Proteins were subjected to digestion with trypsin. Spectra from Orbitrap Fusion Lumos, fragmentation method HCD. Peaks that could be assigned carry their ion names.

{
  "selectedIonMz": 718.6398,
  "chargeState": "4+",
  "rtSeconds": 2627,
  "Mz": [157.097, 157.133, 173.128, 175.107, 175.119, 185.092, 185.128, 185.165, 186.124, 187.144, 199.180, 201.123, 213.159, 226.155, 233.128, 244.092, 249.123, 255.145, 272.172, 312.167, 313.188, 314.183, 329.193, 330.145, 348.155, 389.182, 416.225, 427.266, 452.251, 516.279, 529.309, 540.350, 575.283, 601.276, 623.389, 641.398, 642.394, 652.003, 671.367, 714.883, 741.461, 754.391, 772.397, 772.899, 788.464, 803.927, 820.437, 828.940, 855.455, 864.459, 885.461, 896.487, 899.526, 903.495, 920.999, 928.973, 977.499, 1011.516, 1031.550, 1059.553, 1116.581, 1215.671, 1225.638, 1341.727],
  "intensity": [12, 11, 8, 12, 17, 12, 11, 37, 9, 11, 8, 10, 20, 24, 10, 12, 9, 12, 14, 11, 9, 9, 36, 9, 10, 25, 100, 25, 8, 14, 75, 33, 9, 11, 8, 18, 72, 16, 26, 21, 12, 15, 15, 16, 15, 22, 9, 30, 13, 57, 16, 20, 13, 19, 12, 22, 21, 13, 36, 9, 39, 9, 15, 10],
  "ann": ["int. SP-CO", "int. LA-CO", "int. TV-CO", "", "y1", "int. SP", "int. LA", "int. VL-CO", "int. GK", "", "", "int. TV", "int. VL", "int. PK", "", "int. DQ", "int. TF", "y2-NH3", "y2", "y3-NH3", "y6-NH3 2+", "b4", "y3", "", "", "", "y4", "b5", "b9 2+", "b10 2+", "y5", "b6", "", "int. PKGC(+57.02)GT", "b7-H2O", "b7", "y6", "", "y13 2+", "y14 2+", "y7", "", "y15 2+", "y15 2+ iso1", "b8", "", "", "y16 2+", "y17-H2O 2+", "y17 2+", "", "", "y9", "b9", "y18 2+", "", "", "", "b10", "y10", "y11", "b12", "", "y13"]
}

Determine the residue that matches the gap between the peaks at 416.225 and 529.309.
The spacing of 113.084 matches leucine or isoleucine (L/I), whose residue mass is 113.084.

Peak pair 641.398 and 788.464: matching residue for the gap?
The gap equals 147.066 and corresponds to phenylalanine (F), which has a residue mass of 147.068.

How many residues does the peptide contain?
The peptide has 28 residues.

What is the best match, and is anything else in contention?
AGGKILTFDQLALDSPKGC(+57.02)GTVLLSGPR, 0.99

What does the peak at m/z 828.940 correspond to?
The peak at m/z 828.940 belongs to y16 2+, i.e. the last 16 residues (LDSPKGCGTVLLSGPR), charge 2+.